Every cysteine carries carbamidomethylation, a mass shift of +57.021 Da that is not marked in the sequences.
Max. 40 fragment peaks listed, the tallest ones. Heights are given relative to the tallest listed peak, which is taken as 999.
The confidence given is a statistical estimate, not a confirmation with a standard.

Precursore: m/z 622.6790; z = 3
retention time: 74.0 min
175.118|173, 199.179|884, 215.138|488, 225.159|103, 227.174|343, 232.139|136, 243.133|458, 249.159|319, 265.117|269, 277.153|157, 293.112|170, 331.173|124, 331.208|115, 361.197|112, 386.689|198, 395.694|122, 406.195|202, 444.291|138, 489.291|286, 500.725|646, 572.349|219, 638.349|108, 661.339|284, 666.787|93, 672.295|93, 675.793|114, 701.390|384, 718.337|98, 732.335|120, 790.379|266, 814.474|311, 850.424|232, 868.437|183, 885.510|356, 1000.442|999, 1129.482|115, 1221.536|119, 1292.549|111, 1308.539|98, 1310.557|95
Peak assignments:
m/z 175.118: y1 +R
m/z 232.139: y2 +G
m/z 331.208: y3 +V
m/z 444.291: y4 +L
m/z 572.349: y5 +Q
m/z 701.390: y6 +E
m/z 814.474: y7 +L
m/z 885.510: y8 +A
m/z 638.349: b6
m/z 868.437: b8 +ET
m/z 850.424: b8-H2O
Sequence: (pyro)-QIKGEVETIALEQLVGR
Conf.: 0.99
Not ruled out: none in contention
Molecular formula: C82H140N22O27
Calculated monoisotopic mass: 1865.0258 Da
Precursor mass error: -5.7 ppm
Cleavages seen: 10 of 16
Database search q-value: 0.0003
Measured neutral mass: 1865.015 Da

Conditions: The digest was prepared with trypsin. Which instrument and fragmentation? Orbitrap Fusion Lumos and HCD.